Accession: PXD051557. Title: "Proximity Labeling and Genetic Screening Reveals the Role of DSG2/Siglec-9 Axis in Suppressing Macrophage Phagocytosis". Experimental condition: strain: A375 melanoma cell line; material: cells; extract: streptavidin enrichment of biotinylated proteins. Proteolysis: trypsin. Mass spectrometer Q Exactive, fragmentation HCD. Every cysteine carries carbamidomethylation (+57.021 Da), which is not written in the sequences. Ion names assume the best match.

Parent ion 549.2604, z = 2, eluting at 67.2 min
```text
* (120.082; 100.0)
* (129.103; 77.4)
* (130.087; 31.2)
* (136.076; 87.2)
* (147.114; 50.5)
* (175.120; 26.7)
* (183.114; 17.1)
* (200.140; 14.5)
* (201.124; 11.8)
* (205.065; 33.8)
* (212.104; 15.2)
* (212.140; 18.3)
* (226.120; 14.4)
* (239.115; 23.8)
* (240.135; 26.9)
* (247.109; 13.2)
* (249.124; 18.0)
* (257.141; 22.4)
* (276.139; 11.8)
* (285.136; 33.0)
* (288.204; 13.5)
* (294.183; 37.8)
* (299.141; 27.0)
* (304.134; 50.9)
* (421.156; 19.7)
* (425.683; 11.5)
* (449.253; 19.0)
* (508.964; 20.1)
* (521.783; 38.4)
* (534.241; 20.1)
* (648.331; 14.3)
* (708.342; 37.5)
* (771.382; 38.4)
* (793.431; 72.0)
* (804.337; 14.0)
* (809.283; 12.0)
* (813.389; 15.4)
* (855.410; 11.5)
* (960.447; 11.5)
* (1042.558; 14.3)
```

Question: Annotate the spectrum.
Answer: 147.11 is y1, 294.18 is y2, 813.39 is y7, 960.45 is y8, 285.14 is b2, 804.34 is b7, 129.10 is y1-H2O, 130.09 is y1-NH3, 708.34 is y6-H2O, 257.14 is a2, 120.08 is imm F

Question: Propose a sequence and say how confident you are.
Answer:
1. HFSSVMDFK (confidence 0.99)

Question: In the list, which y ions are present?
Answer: y1, y2, y7 and y8.

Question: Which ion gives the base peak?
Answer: Ion: imm F. m/z: 120.082. Corresponds to the immonium ion of phenylalanine.

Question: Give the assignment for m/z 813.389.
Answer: m/z 813.389 is y7: the last 7 residues (SSVMDFK), charge 1+.

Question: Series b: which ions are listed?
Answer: b2 and b7.